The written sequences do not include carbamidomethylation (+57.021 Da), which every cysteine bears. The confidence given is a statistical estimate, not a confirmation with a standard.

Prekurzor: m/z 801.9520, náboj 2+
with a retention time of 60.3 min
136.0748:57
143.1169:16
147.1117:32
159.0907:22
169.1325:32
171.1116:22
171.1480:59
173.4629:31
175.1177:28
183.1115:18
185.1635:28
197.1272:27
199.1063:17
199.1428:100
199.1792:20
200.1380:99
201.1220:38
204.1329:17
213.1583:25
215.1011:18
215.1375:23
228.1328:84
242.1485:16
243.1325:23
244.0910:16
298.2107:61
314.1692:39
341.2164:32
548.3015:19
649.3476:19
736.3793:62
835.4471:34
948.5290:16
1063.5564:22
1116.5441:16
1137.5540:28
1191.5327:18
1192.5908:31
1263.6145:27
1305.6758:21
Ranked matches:
* VVVIEDLVSTGGSSLK (confidence 99%)
Modified residues: none; Theoretical neutral mass: 1601.8876 Da; Matched intensity: 36%; Bond coverage: 10 of 15; Observed mass: 1601.889 Da; Residues whose order the peaks leave open: G11-L15
Ions assigned: 199.14: b2, 736.38: y8, 298.21: b3, 171.15: a2, 835.45: y9, 147.11: y1, 1192.59: y12, 1063.56: y11, 1305.68: y13, 548.30: y6, 649.35: y7, 948.53: y10

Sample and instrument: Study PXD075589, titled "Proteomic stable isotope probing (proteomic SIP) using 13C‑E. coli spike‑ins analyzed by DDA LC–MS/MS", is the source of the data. Sample conditions: organism: mouse gut microbiome with Escherichia coli spike-in; material: feces peptides spiked with E. coli peptides; treatment: 13C-labeled E. coli peptide spike-in; dose: 50 atom% 13C. Proteins were proteolysed with trypsin. The fragmentation method was HCD, and the measurements were made on Orbitrap Fusion.